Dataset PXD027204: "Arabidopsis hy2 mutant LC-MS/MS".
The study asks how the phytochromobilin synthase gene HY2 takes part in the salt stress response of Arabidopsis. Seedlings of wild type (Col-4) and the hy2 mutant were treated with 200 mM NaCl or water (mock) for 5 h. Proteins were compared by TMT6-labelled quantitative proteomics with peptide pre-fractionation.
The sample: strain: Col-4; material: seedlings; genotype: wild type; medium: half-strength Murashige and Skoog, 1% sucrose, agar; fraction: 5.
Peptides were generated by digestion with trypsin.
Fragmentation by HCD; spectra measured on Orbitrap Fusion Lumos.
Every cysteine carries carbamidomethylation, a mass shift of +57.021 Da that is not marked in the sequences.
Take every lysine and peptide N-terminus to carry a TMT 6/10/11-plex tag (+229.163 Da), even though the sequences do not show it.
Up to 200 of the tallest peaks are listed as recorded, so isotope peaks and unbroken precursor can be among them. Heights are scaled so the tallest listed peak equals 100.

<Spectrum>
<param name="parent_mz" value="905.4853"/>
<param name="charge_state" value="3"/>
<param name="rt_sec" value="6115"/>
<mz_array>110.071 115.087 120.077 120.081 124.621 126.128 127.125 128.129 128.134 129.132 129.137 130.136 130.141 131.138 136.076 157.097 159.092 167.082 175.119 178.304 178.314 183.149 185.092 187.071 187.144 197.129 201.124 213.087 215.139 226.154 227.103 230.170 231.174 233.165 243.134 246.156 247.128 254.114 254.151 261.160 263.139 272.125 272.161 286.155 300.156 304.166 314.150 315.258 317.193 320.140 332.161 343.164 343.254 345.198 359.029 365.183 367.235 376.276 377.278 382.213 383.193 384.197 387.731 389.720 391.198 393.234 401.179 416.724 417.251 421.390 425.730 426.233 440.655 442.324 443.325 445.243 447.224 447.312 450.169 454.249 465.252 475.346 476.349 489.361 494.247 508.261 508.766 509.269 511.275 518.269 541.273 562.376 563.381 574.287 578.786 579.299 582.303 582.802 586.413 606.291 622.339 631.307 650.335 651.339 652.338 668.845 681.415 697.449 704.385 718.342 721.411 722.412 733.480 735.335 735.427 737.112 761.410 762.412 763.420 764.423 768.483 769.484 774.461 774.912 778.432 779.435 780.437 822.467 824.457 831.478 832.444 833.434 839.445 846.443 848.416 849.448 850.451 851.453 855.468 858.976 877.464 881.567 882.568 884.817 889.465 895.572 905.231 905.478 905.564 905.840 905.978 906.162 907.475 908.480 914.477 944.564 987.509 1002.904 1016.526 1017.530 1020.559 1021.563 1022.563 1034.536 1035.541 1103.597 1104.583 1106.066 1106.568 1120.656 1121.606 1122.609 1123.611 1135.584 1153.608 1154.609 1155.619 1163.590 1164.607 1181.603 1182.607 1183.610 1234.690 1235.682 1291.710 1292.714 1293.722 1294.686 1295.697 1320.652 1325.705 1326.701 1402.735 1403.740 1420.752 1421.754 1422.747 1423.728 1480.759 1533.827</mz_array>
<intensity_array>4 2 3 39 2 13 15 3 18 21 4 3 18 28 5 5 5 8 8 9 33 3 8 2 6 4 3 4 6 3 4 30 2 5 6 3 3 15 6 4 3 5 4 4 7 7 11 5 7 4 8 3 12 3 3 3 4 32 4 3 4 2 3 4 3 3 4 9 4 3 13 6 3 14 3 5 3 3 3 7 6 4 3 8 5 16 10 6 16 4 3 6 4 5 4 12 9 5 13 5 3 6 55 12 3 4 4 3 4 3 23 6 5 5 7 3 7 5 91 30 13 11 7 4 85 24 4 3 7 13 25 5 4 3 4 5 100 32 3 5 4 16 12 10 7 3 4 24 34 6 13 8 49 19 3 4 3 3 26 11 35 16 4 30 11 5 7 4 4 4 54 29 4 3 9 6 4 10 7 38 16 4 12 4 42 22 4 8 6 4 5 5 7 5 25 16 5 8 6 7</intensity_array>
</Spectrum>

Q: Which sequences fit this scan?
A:
  YDAAISPSFIEGLTLEGPIGHAAR (confidence 99%)

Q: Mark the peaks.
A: {"110.071": "Imm-H", "120.081": "Imm-F", "126.128": "tag reporter", "127.125": "tag reporter", "128.129": "tag reporter", "128.134": "tag reporter", "129.132": "tag reporter", "129.137": "tag reporter", "130.136": "tag reporter", "130.141": "tag reporter", "131.138": "tag reporter", "136.076": "Imm-Y", "157.097": "int. SP-28", "167.082": "int. SP-18", "175.119": "y1", "185.092": "int. SP", "187.071": "int. DA", "187.144": "int. LT-28", "197.129": "int. LT-18", "201.124": "int. IS", "215.139": "int. LT", "230.170": "tag ion", "231.174": "tag ion iso1", "233.165": "int. FI-28", "243.134": "int. IE", "246.156": "y2", "254.114": "int. SPS-18", "254.151": "int. AIS-18", "261.160": "int. FI", "272.125": "int. SPS", "272.161": "int. AIS", "300.156": "int. IEG", "304.166": "y6-17^2", "314.150": "int. PSF-18", "317.193": "y3", "332.161": "int. PSF", "389.720": "y8^2", "393.234": "b1", "445.243": "int. PSFI", "447.224": "int. FIEG", "454.249": "y4", "494.247": "y5-17", "508.261": "b2", "509.269": "b2 iso1", "511.275": "y5", "574.287": "int. PSFIE", "579.299": "b3", "622.339": "a4", "631.307": "int. PSFIEG", "650.335": "b4", "651.339": "b4 iso1", "652.338": "b4 iso2", "704.385": "y7-17", "721.411": "y7", "722.412": "y7 iso1", "735.427": "a5", "761.410": "y8-17", "762.412": "y8-17 iso1", "763.420": "b5", "764.423": "b5 iso1", "778.432": "y8", "779.435": "y8 iso1", "780.437": "y8 iso2", "832.444": "b6-18", "850.451": "b6", "851.453": "b6 iso1", "889.465": "y9-18", "905.478": "precursor^3", "907.475": "y9", "908.480": "y9 iso1", "1016.526": "b8-18", "1017.530": "b8-18 iso1", "1020.559": "y10", "1021.563": "y10 iso1", "1022.563": "y10 iso2", "1034.536": "b8", "1035.541": "b8 iso1", "1103.597": "y11-18", "1104.583": "y11-17", "1121.606": "y11", "1122.609": "y11 iso1", "1123.611": "y11 iso2", "1153.608": "a9", "1154.609": "a9 iso1", "1155.619": "a9 iso2", "1163.590": "b9-18", "1181.603": "b9", "1182.607": "b9 iso1", "1183.610": "b9 iso2", "1234.690": "y12", "1291.710": "y13", "1292.714": "y13 iso1", "1293.722": "y13 iso2", "1294.686": "b10", "1295.697": "b10 iso1", "1402.735": "y14-18", "1403.740": "y14-18 iso1", "1420.752": "y14", "1421.754": "y14 iso1", "1422.747": "y14 iso2", "1423.728": "b11", "1480.759": "b12", "1533.827": "y15"}